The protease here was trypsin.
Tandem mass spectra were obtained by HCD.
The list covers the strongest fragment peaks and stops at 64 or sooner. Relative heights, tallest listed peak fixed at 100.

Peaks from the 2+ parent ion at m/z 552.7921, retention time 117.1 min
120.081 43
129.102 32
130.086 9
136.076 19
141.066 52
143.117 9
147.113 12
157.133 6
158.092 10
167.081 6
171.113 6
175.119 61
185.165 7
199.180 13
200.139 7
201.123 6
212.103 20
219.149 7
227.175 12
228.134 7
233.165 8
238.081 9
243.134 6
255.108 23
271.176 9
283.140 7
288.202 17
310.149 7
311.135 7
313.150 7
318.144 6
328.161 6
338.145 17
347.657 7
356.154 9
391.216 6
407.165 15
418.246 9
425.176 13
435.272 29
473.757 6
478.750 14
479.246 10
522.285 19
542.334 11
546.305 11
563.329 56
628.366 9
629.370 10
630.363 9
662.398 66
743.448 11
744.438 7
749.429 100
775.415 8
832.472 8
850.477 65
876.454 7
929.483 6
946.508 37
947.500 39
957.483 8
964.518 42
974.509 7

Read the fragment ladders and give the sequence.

For precursor m/z 552.7921 and charge 2+: neutral mass 1103.570 Da.

y-ion series, C-terminus onward, starting at 19.018 (water plus a proton):
y1 175.119: +156.101 = R
y2 288.202: +113.083 = L/I
y3 435.272: +147.070 = F
y4 563.329: +128.057 = Q
y5 662.398: +99.069 = V
y6 749.429: +87.031 = S
y7 850.477: +101.048 = T
y8 964.518: +114.041 = N
MH+ minus the last y ion: 140.06 = P with the terminal +43.01

The b ladder begins at 1.007 (a proton) and is read from the N-terminus:
b1 141.066: +140.059 = P with the terminal +43.01
b2 255.108: +114.042 = N
b3 356.154: +101.046 = T

This spectrum was matched to [Carbamyl]-PNTSVQFLR, which has a computed mass of 1103.572 Da. Telling L from I takes more than these masses.

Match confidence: 99%
Interpreted peaks: {"120.081": "F immonium", "141.066": "b1", "158.092": "y1-NH3", "175.119": "y1", "200.139": "internal VQ-CO", "228.134": "internal VQ", "238.081": "b2-NH3", "255.108": "b2", "271.176": "y2-NH3", "288.202": "y2", "328.161": "a3", "338.145": "b3-H2O", "356.154": "b3", "418.246": "y3-NH3", "425.176": "b4-H2O", "435.272": "y3", "473.757": "y8-H2O(2+)", "546.305": "y4-NH3", "563.329": "y4", "662.398": "y5", "749.429": "y6", "832.472": "y7-H2O", "850.477": "y7", "946.508": "y8-H2O", "947.500": "y8-NH3", "964.518": "y8"}